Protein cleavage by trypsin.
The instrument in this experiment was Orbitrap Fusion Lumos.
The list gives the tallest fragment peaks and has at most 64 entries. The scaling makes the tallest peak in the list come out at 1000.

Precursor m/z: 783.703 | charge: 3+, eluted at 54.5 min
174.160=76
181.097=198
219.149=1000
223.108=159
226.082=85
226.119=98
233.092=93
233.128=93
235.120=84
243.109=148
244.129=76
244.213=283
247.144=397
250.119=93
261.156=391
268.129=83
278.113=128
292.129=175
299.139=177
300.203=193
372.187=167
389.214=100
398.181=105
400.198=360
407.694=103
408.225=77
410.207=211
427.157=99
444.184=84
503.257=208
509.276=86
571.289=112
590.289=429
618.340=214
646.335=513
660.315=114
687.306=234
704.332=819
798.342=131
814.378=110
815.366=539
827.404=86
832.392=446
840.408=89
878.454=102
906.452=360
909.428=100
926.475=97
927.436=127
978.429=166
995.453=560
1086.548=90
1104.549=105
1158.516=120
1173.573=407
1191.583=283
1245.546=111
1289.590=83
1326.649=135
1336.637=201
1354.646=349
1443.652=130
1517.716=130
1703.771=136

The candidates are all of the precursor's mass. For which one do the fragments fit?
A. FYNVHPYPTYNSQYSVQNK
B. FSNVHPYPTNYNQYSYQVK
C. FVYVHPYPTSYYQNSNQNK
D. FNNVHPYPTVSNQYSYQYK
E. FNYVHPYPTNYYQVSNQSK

C, FVYVHPYPTSYYQNSNQNK.

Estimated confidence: 99%
Fragment assignments:
* 219.149 = a2
* 704.332 = y6
* 995.453 = y8
* 815.366 = y7-17
* 646.335 = b5
* 832.392 = y7
* 590.289 = y5
* 1173.573 = b10-18
* 247.144 = b2
* 261.156 = y2
* 906.452 = b7
* 400.198 = internal-YVH
* 1354.646 = b11
* 1191.583 = b10
* 687.306 = y6-17
* 618.340 = a5
* 410.207 = b3
* 503.257 = y4
* 1336.637 = b11-18
* 292.129 = internal-YQ
* 372.187 = y3-17
* 978.429 = y8-17
* 243.109 = internal-QN
* 1703.771 = y14
* 1326.649 = a11
* 1443.652 = y12
* 1517.716 = b12
* 1158.516 = y9
* 1245.546 = y10
* 814.378 = y7-18
* 1104.549 = b9
* 398.181 = internal-HPY
* 407.694 = y7-18(2+)
* 878.454 = a7
* 389.214 = y3
* 1086.548 = b9-18
* 509.276 = b4
* 444.184 = internal-QNSN
* 235.120 = internal-HP
* 244.129 = y2-17
Probably mixed in: YNSEM(ox)VQQYFNK (2+, m/z 783.85): b2 278.113, y3 408.225, y4 571.289, y6 827.404, y7 926.475, y10 1289.590